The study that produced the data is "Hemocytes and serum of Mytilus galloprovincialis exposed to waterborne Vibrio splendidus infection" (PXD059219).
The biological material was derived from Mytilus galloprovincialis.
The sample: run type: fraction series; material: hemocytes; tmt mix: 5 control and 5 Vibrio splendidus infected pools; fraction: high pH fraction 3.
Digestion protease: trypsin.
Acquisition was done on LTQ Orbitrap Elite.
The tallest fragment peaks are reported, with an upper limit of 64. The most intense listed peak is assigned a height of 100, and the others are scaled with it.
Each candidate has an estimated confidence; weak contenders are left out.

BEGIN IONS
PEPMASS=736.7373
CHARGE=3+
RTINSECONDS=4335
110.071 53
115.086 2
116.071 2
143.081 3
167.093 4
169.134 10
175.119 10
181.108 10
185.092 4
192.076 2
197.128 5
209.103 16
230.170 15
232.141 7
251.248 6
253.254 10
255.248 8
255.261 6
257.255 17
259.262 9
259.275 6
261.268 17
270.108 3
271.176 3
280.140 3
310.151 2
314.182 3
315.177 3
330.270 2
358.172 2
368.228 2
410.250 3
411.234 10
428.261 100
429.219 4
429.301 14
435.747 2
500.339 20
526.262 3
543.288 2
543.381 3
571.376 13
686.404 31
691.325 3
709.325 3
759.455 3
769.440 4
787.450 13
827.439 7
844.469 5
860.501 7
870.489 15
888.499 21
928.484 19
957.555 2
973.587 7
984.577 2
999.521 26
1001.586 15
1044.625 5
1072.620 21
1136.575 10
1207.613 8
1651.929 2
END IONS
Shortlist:
1. K(tmt)AAADTTLAHATANVDPVGR (fairly high)
Protein: Uncharacterized protein (MGAL_10B069529, A0A8B6HE35); Residues: 24-43; Observed mass: 2207.190 Da; Residues whose order the peaks leave open: K1-A2, A13-V15, P17-V18
Fragment matches: 110.071 -> imm. H, 115.086 -> int(AA-CO), 143.081 -> int(AA), 169.134 -> int(PV-CO), 175.119 -> y1+, 181.108 -> int(AH-CO), 197.128 -> int(PV), 209.103 -> int(AH), 230.170 -> tag ion, 232.141 -> y2+, 280.140 -> int(AHA), 310.151 -> int(HAT), 314.182 -> y3-NH3+, 330.270 -> a1+, 358.172 -> int(ATAN), 410.250 -> y4-H2O+, 411.234 -> y4-NH3+, 428.261 -> y4+, 429.301 -> b2+, 435.747 -> b7-H2O++, 500.339 -> b3+, 526.262 -> y5-NH3+, 543.288 -> y5+, 543.381 -> a4+, 571.376 -> b4+, 686.404 -> b5+, 759.455 -> a6+, 769.440 -> b6-H2O+, 787.450 -> b6+, 827.439 -> y8+, 860.501 -> a7+, 870.489 -> b7-H2O+, 888.499 -> b7+, 928.484 -> y9+, 973.587 -> a8+, 999.521 -> y10+, 1001.586 -> b8+, 1044.625 -> a9+, 1072.620 -> b9+, 1136.575 -> y11+, 1207.613 -> y12+